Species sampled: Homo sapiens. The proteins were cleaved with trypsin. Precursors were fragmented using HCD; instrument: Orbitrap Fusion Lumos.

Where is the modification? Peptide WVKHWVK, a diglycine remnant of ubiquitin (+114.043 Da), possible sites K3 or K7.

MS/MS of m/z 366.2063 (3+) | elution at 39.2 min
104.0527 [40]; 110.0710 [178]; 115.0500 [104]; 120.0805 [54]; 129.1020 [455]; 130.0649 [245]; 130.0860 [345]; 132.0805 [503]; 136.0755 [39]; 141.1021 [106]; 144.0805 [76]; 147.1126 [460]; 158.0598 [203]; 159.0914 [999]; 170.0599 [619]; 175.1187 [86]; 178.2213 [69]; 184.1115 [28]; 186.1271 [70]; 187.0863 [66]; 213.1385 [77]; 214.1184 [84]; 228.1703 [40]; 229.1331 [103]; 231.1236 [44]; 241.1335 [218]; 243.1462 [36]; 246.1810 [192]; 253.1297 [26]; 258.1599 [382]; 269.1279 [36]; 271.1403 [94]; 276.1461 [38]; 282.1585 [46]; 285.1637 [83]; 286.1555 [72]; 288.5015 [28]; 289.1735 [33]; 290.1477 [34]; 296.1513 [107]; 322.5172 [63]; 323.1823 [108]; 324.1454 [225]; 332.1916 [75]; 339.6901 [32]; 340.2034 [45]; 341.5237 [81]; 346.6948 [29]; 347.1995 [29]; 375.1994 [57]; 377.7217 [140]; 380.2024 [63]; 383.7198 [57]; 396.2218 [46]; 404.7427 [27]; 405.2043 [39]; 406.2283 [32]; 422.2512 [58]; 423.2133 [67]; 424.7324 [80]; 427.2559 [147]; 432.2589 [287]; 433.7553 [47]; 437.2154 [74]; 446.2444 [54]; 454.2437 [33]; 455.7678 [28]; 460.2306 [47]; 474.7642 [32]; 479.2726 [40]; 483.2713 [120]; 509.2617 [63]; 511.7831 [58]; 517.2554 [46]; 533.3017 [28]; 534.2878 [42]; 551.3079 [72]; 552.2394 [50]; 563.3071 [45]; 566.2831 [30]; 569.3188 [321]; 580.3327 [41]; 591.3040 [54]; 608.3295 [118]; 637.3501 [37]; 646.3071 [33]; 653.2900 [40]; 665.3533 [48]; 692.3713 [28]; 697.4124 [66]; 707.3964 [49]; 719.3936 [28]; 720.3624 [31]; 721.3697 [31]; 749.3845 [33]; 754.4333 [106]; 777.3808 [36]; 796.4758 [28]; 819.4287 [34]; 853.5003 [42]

The answer is K3, corresponding to WVK[GG]HWVK. y(1) at 147.1126, y(3) at 432.2589 and y(4) at 569.3188 can be matched with the modification on K3, but not with it on K7.

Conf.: very strong, 99%
Assigned peaks: 147.1126 y(1), 246.1810 y(2), 432.2589 y(3), 569.3188 y(4), 285.1637 y(4)²⁺, 406.2283 y(5)²⁺, 455.7678 y(6)²⁺, 286.1555 b(2), 665.3533 b(4), 129.1020 y(1)-H2O, 130.0860 y(1)-NH3, 228.1703 y(2)-H2O, 551.3079 y(4)-H2O, 258.1599 a(2), 423.2133 int HWV, 479.2726 int VK[GG]H, 566.2831 int K[GG]HW, 110.0710 Imm-H, 159.0914 Imm-W